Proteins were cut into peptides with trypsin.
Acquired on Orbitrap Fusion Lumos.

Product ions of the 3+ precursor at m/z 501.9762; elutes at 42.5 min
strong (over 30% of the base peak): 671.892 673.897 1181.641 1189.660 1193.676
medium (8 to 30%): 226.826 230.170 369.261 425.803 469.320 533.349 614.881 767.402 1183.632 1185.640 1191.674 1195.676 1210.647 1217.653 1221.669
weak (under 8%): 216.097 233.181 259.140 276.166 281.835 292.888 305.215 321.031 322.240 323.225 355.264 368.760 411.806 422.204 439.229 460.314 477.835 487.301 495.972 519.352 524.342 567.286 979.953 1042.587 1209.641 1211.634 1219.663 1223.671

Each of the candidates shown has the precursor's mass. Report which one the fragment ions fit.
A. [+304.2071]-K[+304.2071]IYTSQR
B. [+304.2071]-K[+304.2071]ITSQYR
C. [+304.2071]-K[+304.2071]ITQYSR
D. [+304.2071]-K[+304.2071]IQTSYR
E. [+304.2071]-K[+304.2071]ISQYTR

[+304.2071]-K[+304.2071]ISQYTR, listed as E.

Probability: 99%
Annotated peaks:
y(2)-NH3 259.140
y(2) 276.166
tag ion 305.215
b(1)++ 369.261
y(3)-NH3 422.204
b(2)++ 425.803
y(3) 439.229
b(3)-H2O++ 460.314
b(3)++ 469.320
parent-H2O+++ 495.972
b(4)-H2O++ 524.342
b(4)++ 533.349
y(4) 567.286
b(5)++ 614.881
y(6) 767.402